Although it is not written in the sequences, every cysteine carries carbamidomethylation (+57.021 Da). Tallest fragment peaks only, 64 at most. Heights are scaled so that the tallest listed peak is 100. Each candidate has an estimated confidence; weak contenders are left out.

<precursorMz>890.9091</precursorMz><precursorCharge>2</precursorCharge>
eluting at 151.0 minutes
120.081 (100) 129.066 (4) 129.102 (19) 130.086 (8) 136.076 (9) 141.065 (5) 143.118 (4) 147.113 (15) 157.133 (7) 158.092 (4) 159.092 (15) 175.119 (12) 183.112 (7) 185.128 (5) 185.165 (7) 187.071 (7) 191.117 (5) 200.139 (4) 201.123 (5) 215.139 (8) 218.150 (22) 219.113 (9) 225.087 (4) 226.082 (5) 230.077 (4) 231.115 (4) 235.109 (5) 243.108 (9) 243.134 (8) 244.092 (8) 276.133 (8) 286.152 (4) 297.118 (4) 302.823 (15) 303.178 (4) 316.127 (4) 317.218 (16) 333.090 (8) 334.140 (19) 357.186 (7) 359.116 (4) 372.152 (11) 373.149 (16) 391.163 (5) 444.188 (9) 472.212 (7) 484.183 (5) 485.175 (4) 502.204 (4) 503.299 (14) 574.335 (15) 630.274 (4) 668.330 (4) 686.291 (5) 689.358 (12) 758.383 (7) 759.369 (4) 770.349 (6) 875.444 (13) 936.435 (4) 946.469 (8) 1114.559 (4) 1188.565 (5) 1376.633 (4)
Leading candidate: ADFAGMNQAWDAWVAK (prob. 99%)
Modified residues: none | Monoisotopic mass: 1779.8039 Da | Precursor error: -0.1 ppm | Intensity explained: 63% | Bonds covered: 12 of 15 | Species: Proteus mirabilis | Observed mass: 1779.804 Da
Ion assignments: 120.081 is imm F, 129.066 is AG internal, 129.102 is y1-H2O, 130.086 is y1-NH3, 147.113 is y1, 159.092 is imm W, 187.071 is b2, 191.117 is FA-CO internal, 200.139 is y2-H2O, 201.123 is y2-NH3, 218.150 is y2, 219.113 is FA internal, 243.108 is NQ internal, 276.133 is FAG internal, 316.127 is b3-H2O, 317.218 is y3, 334.140 is b3, 373.149 is AWD internal, 391.163 is DFAG internal, 444.188 is b5-H2O, 503.299 is y4, 574.335 is y5, 689.358 is y6, 875.444 is y7, 946.469 is y8, 1188.565 is y10, 1376.633 is y12

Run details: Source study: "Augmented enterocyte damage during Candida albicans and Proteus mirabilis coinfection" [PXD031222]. Species listed for the study: Candida albicans and Proteus mirabilis HI4320. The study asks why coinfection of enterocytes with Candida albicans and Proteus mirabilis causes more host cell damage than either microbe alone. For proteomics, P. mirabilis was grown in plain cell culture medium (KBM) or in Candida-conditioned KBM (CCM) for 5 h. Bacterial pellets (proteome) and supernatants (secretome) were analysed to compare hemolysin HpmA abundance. The proteins were cleaved with trypsin. Data acquired on Q Exactive HF.